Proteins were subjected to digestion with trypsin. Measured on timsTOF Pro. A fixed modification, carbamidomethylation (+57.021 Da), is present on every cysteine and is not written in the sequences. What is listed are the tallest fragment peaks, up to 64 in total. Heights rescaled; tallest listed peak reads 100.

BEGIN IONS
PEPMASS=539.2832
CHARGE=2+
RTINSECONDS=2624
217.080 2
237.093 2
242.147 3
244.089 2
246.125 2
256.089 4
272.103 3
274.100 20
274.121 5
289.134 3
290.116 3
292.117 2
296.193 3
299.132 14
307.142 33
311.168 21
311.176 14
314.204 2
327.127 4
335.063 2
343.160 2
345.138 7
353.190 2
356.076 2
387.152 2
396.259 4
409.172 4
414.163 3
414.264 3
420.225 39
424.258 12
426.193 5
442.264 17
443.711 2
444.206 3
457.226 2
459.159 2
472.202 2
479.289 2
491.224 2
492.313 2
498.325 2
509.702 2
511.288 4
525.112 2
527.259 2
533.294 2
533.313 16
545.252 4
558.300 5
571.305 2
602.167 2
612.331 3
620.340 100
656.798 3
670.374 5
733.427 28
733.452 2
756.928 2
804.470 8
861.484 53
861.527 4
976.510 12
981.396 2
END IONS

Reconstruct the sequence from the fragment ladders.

Taking the precursor at m/z 539.2832 with its charge of 2+, we get a neutral mass of 1076.552 Da.

Reading from the C-terminal end, the y series starts at water plus a proton (19.018):
y2 307.142: +288.124 = a gap that could be C(+57.02) + K
y3 420.225: +113.083 = L/I
y4 533.313: +113.088 = L/I
y5 620.340: +87.027 = S
y6 733.427: +113.087 = L/I
y7 804.470: +71.043 = A
y8 861.484: +57.014 = G
y9 976.510: +115.026 = D
From the end of the y ladder to the whole peptide (MH+): 101.05 = T

For the b series, read from the N-terminus and start from a proton (1.007):
b2 217.080: +216.073 = a gap that could be D + T, or E + S
b3 274.100: +57.020 = G
b4 345.138: +71.038 = A
b6 545.252: +200.114 = a gap that could be L/I + S, or T + V

Reading, N- to C-terminus: TDGALSLL[288.124 Da] (unresolved stretches are given as masses). L = Leu or Ile.

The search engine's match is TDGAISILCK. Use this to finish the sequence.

C[Carbamidomethyl]K accounts for the 288.124 gap (calc. 288.126).
The whole peptide comes to 1076.554 Da, against 1076.552 measured.

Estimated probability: 99%
Peak annotations: 620.34 y5, 861.48 y8, 420.23 y3, 307.14 y2, 733.43 y6, 274.10 b3, 533.31 y4, 976.51 y9, 804.47 y7, 345.14 b4, 274.12 LC internal, 327.13 b4-H2O, 256.09 b3-H2O, 545.25 b6, 296.19 ISI-H2O internal, 242.15 GAI internal, 290.12 y2-NH3, 217.08 b2, 246.13 LC-CO internal, 314.20 ISI internal